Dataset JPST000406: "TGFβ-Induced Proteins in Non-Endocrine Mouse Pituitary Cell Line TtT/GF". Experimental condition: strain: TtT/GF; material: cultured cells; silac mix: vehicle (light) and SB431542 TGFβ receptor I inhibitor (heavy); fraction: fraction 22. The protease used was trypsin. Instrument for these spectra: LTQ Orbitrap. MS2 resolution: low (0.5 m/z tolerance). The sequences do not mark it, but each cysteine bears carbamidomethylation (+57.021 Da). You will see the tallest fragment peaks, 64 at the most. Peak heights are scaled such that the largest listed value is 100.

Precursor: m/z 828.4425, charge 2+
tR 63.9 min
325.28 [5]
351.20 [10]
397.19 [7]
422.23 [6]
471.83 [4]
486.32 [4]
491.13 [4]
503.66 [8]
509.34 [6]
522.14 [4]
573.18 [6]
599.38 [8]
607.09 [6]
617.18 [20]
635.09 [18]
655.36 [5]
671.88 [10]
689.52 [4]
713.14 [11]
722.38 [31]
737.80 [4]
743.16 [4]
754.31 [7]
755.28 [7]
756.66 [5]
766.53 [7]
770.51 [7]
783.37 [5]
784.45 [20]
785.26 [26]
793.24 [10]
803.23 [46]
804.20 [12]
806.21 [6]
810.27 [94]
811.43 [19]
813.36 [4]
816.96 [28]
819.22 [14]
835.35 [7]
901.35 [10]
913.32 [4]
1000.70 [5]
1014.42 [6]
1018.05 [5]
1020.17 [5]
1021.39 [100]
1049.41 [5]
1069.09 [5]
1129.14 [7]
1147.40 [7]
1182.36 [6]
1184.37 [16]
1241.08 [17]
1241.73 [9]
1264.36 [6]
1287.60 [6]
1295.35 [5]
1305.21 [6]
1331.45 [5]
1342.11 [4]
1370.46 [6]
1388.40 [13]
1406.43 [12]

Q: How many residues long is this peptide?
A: 15 residues long.

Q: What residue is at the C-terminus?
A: Residue: lysine (K).

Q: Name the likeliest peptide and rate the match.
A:
1. VLTTGYWPTQSATPK[+6.0201] (confidence 99%)

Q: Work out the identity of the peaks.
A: 1021.39 is y9, 803.23 is b7-18, 722.38 is y13^2+, 617.18 is b6-18, 635.09 is b6, 1184.37 is y10, 819.22 is prec-18^2+, 1388.40 is b13-18, 1406.43 is b13, 804.20 is b7-18 isotope, 671.88 is y12^2+, 351.20 is y3, 793.24 is a7, 1241.73 is y11, 1147.40 is b10, 397.19 is b4-18, 835.35 is y8, 422.23 is y4, 509.34 is y5, 1287.60 is b12-18, 607.09 is a6, 491.13 is y5-18